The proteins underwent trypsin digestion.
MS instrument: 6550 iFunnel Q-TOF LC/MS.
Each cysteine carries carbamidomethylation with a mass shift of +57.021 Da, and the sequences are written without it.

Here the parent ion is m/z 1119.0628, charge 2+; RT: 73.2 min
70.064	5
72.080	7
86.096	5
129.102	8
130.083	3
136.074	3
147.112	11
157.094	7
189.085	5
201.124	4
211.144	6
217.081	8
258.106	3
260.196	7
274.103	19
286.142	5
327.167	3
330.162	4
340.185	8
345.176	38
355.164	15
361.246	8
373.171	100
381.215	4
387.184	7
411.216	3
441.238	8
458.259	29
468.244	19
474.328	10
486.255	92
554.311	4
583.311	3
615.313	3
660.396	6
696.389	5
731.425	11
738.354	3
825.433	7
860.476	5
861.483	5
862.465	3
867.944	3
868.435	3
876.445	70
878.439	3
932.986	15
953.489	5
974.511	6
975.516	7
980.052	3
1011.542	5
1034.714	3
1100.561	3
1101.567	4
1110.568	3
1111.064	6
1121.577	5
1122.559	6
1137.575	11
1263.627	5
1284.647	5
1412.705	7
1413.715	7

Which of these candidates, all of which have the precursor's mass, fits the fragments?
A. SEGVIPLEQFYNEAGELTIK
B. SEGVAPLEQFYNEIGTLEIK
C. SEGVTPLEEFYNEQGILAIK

Option: A; peptide: SEGVIPLEQFYNEAGELTIK.

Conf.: confident, 99%
Fragment assignments: 147.11 y1, 260.20 y2, 361.25 y3, 474.33 y4, 660.40 y6, 731.43 y7, 860.48 y8, 974.51 y9, 1137.58 y10, 1284.65 y11, 1412.71 y12, 876.45 y15++, 932.99 y16++, 217.08 b2, 274.10 b3, 373.17 b4, 486.26 b5, 583.31 b6, 696.39 b7, 825.43 b8, 953.49 b9, 1100.56 b10, 1263.63 b11, 129.10 y1-H2O, 355.16 b4-H2O, 468.24 b5-H2O, 189.09 a2, 345.18 a4, 458.26 a5, 211.14 int. IP, 258.11 int. EQ, 340.19 int. PLE, 615.31 int. PLEQF, 70.06 immonium P, 72.08 immonium V, 86.10 immonium L/I, 136.07 immonium Y, 861.48 y8 isotope, 975.52 y9 isotope, 1101.57 b10 isotope, 1413.72 y12 isotope